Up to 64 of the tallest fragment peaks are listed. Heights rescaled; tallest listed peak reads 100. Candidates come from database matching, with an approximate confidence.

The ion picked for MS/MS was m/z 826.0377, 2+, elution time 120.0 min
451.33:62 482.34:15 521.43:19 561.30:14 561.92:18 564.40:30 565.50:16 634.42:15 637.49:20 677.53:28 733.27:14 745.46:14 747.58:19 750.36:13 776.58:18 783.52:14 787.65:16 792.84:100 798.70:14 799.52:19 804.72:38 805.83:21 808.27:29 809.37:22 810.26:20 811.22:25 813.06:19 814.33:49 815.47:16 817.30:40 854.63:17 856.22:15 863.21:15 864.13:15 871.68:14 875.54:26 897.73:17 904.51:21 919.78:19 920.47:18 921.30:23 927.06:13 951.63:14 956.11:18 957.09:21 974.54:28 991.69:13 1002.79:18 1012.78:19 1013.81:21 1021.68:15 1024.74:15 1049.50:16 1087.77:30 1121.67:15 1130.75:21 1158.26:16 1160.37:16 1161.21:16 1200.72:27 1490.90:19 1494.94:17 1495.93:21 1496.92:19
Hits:
#1 [TMTpro]-TDLLQVLLK[TMTpro]: confident, 99%
Mods: a TMTpro tag on the N-terminus and a TMTpro tag on K9; Formula: C64[13C]14H137N13[15N]4O20; Mass error: +1.9 ppm; Explained intensity: 28%; Bond coverage: 7 of 8; Protein: Tetratricopeptide repeat protein 12 (TTC12, Q9H892); Species: Homo sapiens
Ion assignments:
451.33 62 y1
482.34 15 ?
521.43 19 b2
561.30 14 ?
561.92 18 ?
564.40 30 y2
565.50 16 ?
634.42 15 b3
637.49 20 ?
677.53 28 y3
733.27 14 ?
745.46 14 ?
747.58 19 b4
750.36 13 ?
776.58 18 y4
783.52 14 ?
787.65 16 ?
792.84 100 ?
798.70 14 ?
799.52 19 ?
804.72 38 ?
805.83 21 ?
808.27 29 ?
809.37 22 ?
810.26 20 ?
811.22 25 ?
813.06 19 ?
814.33 49 ?
815.47 16 ?
817.30 40 prec-H2O^2
854.63 17 ?
856.22 15 ?
863.21 15 ?
864.13 15 ?
871.68 14 ?
875.54 26 b5
897.73 17 ?
904.51 21 y5
919.78 19 ?
920.47 18 ?
921.30 23 ?
927.06 13 ?
951.63 14 ?
956.11 18 ?
957.09 21 ?
974.54 28 b6
991.69 13 ?
1002.79 18 ?
1012.78 19 ?
1013.81 21 ?
1021.68 15 ?
1024.74 15 ?
1049.50 16 ?
1087.77 30 b7
1121.67 15 ?
1130.75 21 y7
1158.26 16 ?
1160.37 16 ?
1161.21 16 ?
1200.72 27 b8
1490.90 19 ?
1494.94 17 ?
1495.93 21 ?
1496.92 19 ?

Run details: This one is from Homo sapiens. HEK293T cells were subjected to Torin1 treatment or withdrawal of single amino acids, and newly synthesized proteins were labelled with azidohomoalanine, enriched on streptavidin and quantified by TMTpro 16plex. The sample: strain: HEK293T; material: cultured cells; extract: AHA-labelled newly synthesized proteins, streptavidin enrichment. Protease: trypsin. Run on Orbitrap Fusion Lumos, fragmented with CID. The fragment scans are low resolution (about ±0.5 m/z).